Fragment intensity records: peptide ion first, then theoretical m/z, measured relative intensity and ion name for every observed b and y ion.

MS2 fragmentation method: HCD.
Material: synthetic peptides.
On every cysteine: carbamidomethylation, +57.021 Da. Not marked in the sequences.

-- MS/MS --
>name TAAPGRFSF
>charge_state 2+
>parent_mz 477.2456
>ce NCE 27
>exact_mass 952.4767
166.086/3 y1
173.092/61 b2
244.129/18 b3
355.685/74 y6++
391.203/24 y7++
613.309/10 y5
710.362/100 y6
781.399/38 y7
788.405/2 b8
852.436/4 y8

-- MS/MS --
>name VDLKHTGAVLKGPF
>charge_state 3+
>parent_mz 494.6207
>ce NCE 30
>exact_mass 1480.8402
166.086/4 y1
215.103/47 b2
263.139/54 y2
281.173/4 y5++
320.160/59 y3
330.708/10 y6++
347.698/8 b6++
376.208/13 b7++
411.727/15 b8++
445.261/5 y9++
448.255/50 y4
461.261/15 b9++
513.790/38 y10++
561.340/63 y5
577.838/32 y11++
593.341/6 b5
634.380/56 y12++
660.408/22 y6
691.893/100 y13++
731.445/15 y7
788.466/22 y8
822.447/18 b8
889.514/19 y9
1026.573/15 y10

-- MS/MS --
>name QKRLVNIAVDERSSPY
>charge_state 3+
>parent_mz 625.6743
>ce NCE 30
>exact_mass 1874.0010
182.081/9 y1
279.134/58 y2
366.166/3 y3
370.232/8 b6++
426.774/20 b7++
462.293/35 b8++
476.722/5 y8++
511.827/10 b9++
569.341/5 b10++
609.299/7 y5
711.912/3 b12++
738.342/46 y6
739.457/19 b6
755.428/4 b13++
798.944/49 b14++
809.931/4 y14++
852.541/10 b7
853.369/87 y7
873.979/2 y15++
923.578/14 b8
952.437/100 y8
1023.474/65 y9
1136.558/7 y10

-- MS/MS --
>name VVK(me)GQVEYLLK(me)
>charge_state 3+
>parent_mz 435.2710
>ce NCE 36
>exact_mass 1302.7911
161.128/70 y1
199.144/8 b2
263.671/7 b5++
274.213/83 y2
387.297/46 y3
398.276/13 b4
526.335/100 b5
550.360/79 y4
553.334/40 y9++
602.869/22 y10++
625.403/22 b6
679.403/36 y5
754.446/8 b7
778.471/8 y6
906.529/1 y7
963.551/24 y8

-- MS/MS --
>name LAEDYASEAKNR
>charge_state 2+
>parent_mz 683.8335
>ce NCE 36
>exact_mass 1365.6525
175.119/16 y1
185.128/57 b2
289.162/13 y2
314.171/9 b3
352.688/6 y6++
388.206/9 y7++
417.257/11 y3
429.198/15 b4
469.738/14 y8++
488.294/40 y4
527.252/9 y9++
591.773/10 y10++
617.337/21 y5
627.291/10 y11++
704.369/87 y6
775.406/100 y7
938.469/54 y8
1053.496/47 y9
1182.539/29 y10
1253.576/10 y11

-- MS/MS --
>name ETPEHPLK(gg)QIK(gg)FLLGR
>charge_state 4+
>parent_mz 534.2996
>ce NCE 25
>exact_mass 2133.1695
175.119/1 y1
231.098/6 b2
232.140/6 y2
345.224/16 y3
424.261/4 y6++
458.309/9 y4
480.803/3 y7++
514.316/4 y11+++
560.002/7 y12+++
603.016/4 y13+++
605.377/19 y5
635.367/100 y14+++
665.901/2 y9++
669.050/2 y15+++
770.970/9 y11++
839.499/3 y12++
847.515/3 y6

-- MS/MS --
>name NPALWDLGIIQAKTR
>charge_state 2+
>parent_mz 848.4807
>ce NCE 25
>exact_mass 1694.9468
175.119/10 y1
276.167/13 y2
283.140/71 b3
396.224/77 b4
404.262/13 y3
475.299/13 y4
582.303/29 b5
603.357/23 y5
650.872/13 y11++
697.330/39 b6
707.414/19 y12++
716.441/39 y6
742.933/35 y13++
791.459/58 y14++
810.414/29 b7
829.525/19 y7
867.436/13 b8
886.547/97 y8
980.520/16 b9
999.631/52 y9
1093.604/3 b10
1114.658/65 y10
1221.663/3 b11
1300.737/100 y11
1413.821/26 y12

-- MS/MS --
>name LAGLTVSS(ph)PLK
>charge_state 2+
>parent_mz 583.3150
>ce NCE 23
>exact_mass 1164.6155
147.113/5 y1
185.128/45 b2
242.150/28 b3
355.234/27 b4
357.250/5 y3
406.202/1 y7++
456.282/9 b5
462.744/1 y8++
491.254/6 y9++
524.248/7 y4
555.350/11 b6
611.280/24 y5
642.382/1 b7
710.348/31 y6
811.396/100 y7
924.480/9 y8
981.502/99 y9
1019.517/2 b10
1052.539/22 y10

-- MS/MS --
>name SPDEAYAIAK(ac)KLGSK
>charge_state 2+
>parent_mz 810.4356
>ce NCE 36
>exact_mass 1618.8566
147.113/42 y1
185.092/41 b2
234.145/10 y2
291.166/39 y3
300.119/98 b3
404.250/50 y4
429.162/47 b4
500.199/51 b5
532.345/63 y5
702.451/35 y6
734.299/13 b7
773.488/100 y7
886.572/67 y8
957.609/70 y9
1120.672/76 y10
1191.710/35 y11

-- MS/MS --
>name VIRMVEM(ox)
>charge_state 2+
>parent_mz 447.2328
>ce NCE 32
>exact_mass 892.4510
166.053/100 y1
213.160/6 b2
295.096/7 y2
300.189/2 b5++
364.710/1 b6++
369.261/35 b3
500.301/36 b4
599.370/49 b5
681.306/43 y5
728.412/80 b6
794.390/22 y6

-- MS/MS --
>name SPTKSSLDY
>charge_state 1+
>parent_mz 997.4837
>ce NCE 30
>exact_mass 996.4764
185.092/47 b2
286.140/39 b3
414.235/65 b4
501.267/87 b5
588.299/32 b6
701.383/65 b7
712.351/50 y6
816.410/100 b8

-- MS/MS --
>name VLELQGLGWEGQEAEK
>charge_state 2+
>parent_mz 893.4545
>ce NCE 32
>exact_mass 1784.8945
147.113/10 y1
213.160/100 b2
276.155/9 y2
342.202/87 b3
347.193/18 y3
455.286/14 b4
476.235/19 y4
583.345/4 b5
604.294/7 y5
640.366/8 b6
661.315/54 y6
753.451/3 b7
790.358/32 y7
810.472/1 b8
976.437/18 y8
1033.458/76 y9
1146.543/14 y10
1203.564/59 y11
1331.623/10 y12
1444.707/7 y13
1573.749/4 y14

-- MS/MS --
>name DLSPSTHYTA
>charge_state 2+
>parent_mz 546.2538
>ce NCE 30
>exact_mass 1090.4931
191.103/12 y2
229.118/100 b2
316.150/36 b3
354.166/4 y3
388.682/72 y7++
432.198/37 y8++
491.225/11 y4
592.273/8 y5
679.305/20 y6
776.357/92 y7
863.389/71 y8